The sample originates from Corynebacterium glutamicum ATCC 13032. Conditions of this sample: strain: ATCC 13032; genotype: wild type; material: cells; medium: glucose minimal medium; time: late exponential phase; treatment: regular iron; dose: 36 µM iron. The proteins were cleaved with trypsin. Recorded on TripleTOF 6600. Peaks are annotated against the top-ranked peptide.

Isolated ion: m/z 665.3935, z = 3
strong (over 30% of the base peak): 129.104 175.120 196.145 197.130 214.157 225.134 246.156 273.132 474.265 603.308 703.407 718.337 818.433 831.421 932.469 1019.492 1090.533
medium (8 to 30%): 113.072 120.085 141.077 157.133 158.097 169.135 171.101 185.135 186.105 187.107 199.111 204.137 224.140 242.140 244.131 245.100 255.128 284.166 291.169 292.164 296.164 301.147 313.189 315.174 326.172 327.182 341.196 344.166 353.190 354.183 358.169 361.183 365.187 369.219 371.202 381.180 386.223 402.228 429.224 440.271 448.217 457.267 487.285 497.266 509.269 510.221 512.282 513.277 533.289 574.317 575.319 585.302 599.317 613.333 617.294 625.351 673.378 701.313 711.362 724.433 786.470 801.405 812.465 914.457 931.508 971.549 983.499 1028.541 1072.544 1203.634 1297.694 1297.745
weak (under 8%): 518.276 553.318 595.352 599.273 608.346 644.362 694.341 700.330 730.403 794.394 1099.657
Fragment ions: 487.285 = y5, 204.137 = y2, 187.107 = y2-NH3, 1297.745 = y13, 574.317 = y6, 291.169 = y3, 786.470 = y8, 673.378 = y7, 971.549 = y10, 1099.657 = y11
Top hit: LGSGVAIVPTKGQLVSPVSGK
Estimated probability: 90%
Modified residues: none
Elemental formula: C89H156N24O27
Mass error: +0.7 ppm
Bonds covered: 9 of 20
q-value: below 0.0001
Protein: protein-N(pi)-phosphohistidine--sucrose phosphotransferase (Cgl2642, Q8NMD6)
Position in protein: 527-547
Protein's organism: Corynebacterium glutamicum
Order not fixed by the main ion series: L1-V8, P9-T10, G12-Q13, P17-V18, G20-K21
Probable second peptide in the scan: QLASTLDELADR, 2+, precursor 666.34. Ions: 175.120 = y1, 361.183 = y3, 474.265 = y4, 603.308 = y5, 718.337 = y6, 831.421 = y7, 932.469 = y8, 1019.492 = y9, 1090.533 = y10